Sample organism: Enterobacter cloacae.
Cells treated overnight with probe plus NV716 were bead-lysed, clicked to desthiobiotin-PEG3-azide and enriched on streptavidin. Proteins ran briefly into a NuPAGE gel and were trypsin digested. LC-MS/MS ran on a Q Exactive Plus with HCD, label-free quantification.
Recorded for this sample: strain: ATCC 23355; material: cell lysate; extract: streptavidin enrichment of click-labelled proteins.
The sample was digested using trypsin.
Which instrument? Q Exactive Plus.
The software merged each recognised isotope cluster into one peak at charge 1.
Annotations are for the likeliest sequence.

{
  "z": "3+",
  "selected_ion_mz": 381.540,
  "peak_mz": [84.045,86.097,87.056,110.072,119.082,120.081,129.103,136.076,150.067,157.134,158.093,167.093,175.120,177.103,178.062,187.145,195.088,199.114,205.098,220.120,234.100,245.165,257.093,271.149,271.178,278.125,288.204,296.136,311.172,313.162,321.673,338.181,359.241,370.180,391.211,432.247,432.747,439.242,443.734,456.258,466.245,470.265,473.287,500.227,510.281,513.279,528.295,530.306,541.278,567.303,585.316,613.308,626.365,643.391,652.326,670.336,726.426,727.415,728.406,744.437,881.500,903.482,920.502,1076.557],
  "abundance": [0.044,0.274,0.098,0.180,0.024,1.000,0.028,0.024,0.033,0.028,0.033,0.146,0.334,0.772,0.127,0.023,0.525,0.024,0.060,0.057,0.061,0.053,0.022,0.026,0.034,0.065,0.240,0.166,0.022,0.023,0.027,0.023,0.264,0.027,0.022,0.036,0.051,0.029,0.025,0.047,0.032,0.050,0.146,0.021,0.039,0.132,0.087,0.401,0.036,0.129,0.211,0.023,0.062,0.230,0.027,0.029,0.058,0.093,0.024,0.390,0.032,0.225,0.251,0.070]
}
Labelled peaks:
  120.081 immonium F
  177.103 a2
  195.088 internal GH
  530.306 y5
  744.437 y7
  175.120 y1
  86.097 immonium L/I
  359.241 y3
  920.502 y9-18
  288.204 y2
  643.391 y6
  585.316 a6
  110.072 immonium H
  296.136 internal GHT
  473.287 y4
  167.093 internal GH-28
  513.279 y5-17
  87.056 immonium N
  727.415 y7-17
  278.125 internal GHT-18
  626.365 y6-17
  205.098 b2
  726.426 y7-18
  456.258 y4-17
  432.247 y8-18(2+)
  271.178 y2-17
  158.093 y1-17
  881.500 y8
  670.336 b7
  652.326 b7-18
  613.308 b6
  500.227 b5
Candidates, best first: {"GFGHTLGNALR": "secure"}
Modifications: none
Calculated mass: 1141.5992 Da
Cleavages seen: 9 of 10
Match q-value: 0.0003
Measured neutral mass: 1141.598 Da
Order not shown by the fragments: G1-F2